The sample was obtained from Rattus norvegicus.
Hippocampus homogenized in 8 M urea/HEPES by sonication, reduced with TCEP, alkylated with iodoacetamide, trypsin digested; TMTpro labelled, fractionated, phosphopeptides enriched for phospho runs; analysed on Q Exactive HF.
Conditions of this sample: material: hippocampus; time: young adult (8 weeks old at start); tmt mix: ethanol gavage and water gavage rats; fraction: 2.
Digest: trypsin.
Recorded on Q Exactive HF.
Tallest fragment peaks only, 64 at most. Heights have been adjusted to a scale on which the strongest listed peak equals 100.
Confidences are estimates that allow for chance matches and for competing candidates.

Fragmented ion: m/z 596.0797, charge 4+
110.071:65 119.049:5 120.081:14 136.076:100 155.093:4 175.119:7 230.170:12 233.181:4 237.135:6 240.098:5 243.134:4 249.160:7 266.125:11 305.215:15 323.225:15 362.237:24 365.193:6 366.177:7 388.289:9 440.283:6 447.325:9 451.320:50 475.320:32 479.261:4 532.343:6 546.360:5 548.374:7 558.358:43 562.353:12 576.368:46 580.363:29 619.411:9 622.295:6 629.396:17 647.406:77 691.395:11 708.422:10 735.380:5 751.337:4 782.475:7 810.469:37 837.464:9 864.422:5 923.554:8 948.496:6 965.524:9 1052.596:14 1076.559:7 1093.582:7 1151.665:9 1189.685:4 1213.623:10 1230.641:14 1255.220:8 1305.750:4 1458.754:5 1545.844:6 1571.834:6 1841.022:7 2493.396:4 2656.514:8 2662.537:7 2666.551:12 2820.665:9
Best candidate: (+304.21)-GLTAYLEVHQQEQEK(+304.21)
Estimated probability: 99%
Precursor error: +0.6 ppm
Share of listed intensity explained: 80%
Measured neutral mass: 2380.290 Da
Interpreted peaks:
110.071 65 H immonium
119.049 5 ?
120.081 14 ?
136.076 100 Y immonium
155.093 4 ?
175.119 7 ?
230.170 12 ?
233.181 4 ?
237.135 6 int(VH)
240.098 5 ?
243.134 4 int(LE)
249.160 7 ?
266.125 11 int(HQ)
305.215 15 tag ion
323.225 15 ?
362.237 24 b1
365.193 6 int(VHQ)
366.177 7 int(EVH)
388.289 9 ?
440.283 6 ?
447.325 9 a2
451.320 50 y1
475.320 32 b2
479.261 4 int(LEVH)
532.343 6 ?
546.360 5 ?
548.374 7 a3
558.358 43 b3-H2O
562.353 12 y2-H2O
576.368 46 b3
580.363 29 y2
619.411 9 a4
622.295 6 ?
629.396 17 b4-H2O
647.406 77 b4
691.395 11 y3-NH3
708.422 10 y3
735.380 5 ?
751.337 4 ?
782.475 7 a5
810.469 37 b5
837.464 9 y4
864.422 5 ?
923.554 8 b6
948.496 6 y5-NH3
965.524 9 y5
1052.596 14 b7
1076.559 7 y6-NH3
1093.582 7 y6
1151.665 9 b8
1189.685 4 ?
1213.623 10 y7-NH3
1230.641 14 y7
1255.220 8 ?
1305.750 4 ?
1458.754 5 y9
1545.844 6 ?
1571.834 6 y10
1841.022 7 ?
2493.396 4 ?
2656.514 8 ?
2662.537 7 ?
2666.551 12 ?
2820.665 9 ?